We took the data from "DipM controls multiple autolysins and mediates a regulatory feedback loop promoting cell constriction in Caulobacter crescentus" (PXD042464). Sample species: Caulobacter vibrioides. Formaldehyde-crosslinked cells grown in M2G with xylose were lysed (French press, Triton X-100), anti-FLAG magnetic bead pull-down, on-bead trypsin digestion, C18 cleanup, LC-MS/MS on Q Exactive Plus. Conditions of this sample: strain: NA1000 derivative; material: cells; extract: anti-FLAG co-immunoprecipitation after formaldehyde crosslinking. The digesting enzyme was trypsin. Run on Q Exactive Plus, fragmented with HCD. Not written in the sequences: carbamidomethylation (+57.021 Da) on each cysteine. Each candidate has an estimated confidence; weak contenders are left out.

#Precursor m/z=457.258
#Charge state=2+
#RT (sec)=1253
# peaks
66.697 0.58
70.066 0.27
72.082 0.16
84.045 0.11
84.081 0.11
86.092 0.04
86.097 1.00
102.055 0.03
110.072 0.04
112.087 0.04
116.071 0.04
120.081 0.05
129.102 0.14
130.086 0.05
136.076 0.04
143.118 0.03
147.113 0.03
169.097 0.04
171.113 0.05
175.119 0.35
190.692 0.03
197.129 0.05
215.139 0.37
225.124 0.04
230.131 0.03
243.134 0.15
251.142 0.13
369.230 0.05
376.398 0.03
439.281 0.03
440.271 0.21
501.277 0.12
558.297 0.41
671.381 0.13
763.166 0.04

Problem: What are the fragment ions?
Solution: {"y1 +R": 175.119, "y5": 501.277, "y5 2+": 251.142, "y6 +G": 558.297, "y7 +I": 671.381, "b2 +EL": 243.134, "b2-H2O": 225.124, "a1": 102.055, "a2": 215.139, "IG-CO internal": 143.118, "IG internal": 171.113, "imm(P)": 70.066, "imm(E-H2O)": 84.045, "imm(L/I)": 86.097, "imm(R-NH3)": 112.087}

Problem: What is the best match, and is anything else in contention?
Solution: ELIGPTAGR
Confidence: good
Next best: nothing close

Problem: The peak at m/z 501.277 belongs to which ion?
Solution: m/z 501.277, ion y5, the last 5 residues (PTAGR), charge 1+.

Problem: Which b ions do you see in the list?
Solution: b2.

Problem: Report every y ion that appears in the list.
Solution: y1, y5, y6 and y7.

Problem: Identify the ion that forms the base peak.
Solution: m/z 86.097, ion imm(L/I), the immonium ion of leucine or isoleucine.